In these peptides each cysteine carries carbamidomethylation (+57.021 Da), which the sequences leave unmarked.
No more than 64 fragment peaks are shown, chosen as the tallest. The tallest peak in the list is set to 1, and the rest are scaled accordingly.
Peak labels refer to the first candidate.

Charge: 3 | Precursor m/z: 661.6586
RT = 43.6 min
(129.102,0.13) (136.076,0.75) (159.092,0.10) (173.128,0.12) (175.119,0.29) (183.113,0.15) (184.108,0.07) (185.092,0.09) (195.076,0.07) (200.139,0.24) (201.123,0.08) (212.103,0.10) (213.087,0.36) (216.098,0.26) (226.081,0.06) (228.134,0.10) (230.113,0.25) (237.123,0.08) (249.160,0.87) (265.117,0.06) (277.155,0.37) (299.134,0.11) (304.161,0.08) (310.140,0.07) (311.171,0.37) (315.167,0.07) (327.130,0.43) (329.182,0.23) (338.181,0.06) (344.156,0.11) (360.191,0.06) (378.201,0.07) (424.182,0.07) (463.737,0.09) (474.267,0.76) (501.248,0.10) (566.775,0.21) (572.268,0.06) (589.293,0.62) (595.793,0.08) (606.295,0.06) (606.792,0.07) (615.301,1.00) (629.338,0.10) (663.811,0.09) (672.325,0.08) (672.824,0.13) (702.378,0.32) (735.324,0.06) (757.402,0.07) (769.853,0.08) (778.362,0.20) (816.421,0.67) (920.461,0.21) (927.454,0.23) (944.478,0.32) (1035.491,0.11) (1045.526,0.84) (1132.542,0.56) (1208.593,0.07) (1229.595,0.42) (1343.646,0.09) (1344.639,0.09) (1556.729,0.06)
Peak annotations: {"y1 +R": 175.12, "y2 +Y": 338.18, "y3 +Y": 501.25, "y4 +K": 629.34, "y5 +Q": 757.40, "y6 +Y": 920.46, "y7 +D": 1035.49, "y8 +P": 1132.54, "y8++": 566.78, "y9 +P": 1229.60, "y9++": 615.30, "y10 +N": 1343.65, "y10++": 672.33, "y12++ +PD": 778.36, "b2 +LS": 201.12, "b3 +Q": 329.18, "y9-H2O++": 606.30, "y9-NH3++": 606.79, "y10-NH3++": 663.81, "y12-NH3++": 769.85, "b2-H2O": 183.11, "b3-H2O": 311.17, "a2": 173.13, "internal PPD": 310.14, "internal SQV": 315.17, "internal PDN": 327.13, "internal PDNP": 424.18, "immonium Y": 136.08, "y10++ isotope": 672.82, "y10 isotope": 1344.64}
Candidates, best first:
  LSQVPDNPPDYQKYYR (prob. 99%)
Elemental formula: C90H131N23O28
Theoretical neutral mass: 1981.9534 Da
Matched intensity: 45%
Bonds covered: 13 of 15
Source protein: Lanosterol synthase (LSS, P48449)
Organism: Homo sapiens
Neutral mass: 1981.954 Da
Order not shown by the fragments: L1-S2, P5-D6

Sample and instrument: The material is from Homo sapiens. Conditions of this sample: clinical group: histologically normal; time: fetal; material: ovary; extract: basic reversed-phase peptide fractionation; method: basic reversed-phase fractionation, LTQ Orbitrap Elite; fraction: 04. Peptides were generated by digestion with trypsin. Tandem mass spectra were obtained by HCD.